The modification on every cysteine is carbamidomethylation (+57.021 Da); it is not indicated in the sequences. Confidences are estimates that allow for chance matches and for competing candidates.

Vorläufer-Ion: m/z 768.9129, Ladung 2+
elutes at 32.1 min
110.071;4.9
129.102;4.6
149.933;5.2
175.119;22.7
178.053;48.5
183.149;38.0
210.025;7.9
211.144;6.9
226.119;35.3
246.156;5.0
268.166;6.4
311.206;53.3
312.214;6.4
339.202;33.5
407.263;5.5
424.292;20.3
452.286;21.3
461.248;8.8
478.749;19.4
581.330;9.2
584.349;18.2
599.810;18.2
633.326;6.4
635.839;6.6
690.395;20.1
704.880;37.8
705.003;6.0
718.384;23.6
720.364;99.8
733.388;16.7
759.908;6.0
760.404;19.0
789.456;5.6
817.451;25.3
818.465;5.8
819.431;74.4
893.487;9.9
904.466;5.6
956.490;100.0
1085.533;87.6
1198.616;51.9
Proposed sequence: AGPILEHVSTANTAR [99%]
Modifications: none; Molecular formula: C65H109N21O22; Mass error: +3.7 ppm; Matched intensity: 85%; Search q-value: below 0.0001; From protein: Hydrolase (RAM_38310, A0A9R0P4M9); Measured neutral mass: 1535.811 Da
Annotation: 175.119 y1, 246.156 y2, 461.248 y4, 633.326 y6, 720.364 y7, 819.431 y8, 956.490 y9, 478.749 y9 2+, 1085.533 y10, 1198.616 y11, 599.810 y11 2+, 704.880 y13 2+, 733.388 y14 2+, 226.119 b3, 339.202 b4, 452.286 b5, 581.330 b6, 718.384 b7, 817.451 b8, 311.206 a4, 424.292 a5, 690.395 a7, 789.456 a8, 759.908 parent-H2O 2+, 183.149 PI-CO internal, 211.144 PI internal, 268.166 GPI internal, 110.071 immonium H

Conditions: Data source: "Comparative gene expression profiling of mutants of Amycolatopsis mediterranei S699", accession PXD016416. Species of origin: Amycolatopsis mediterranei S699. The sample: material: cells. The digestion used trypsin. Instrument = Q Exactive.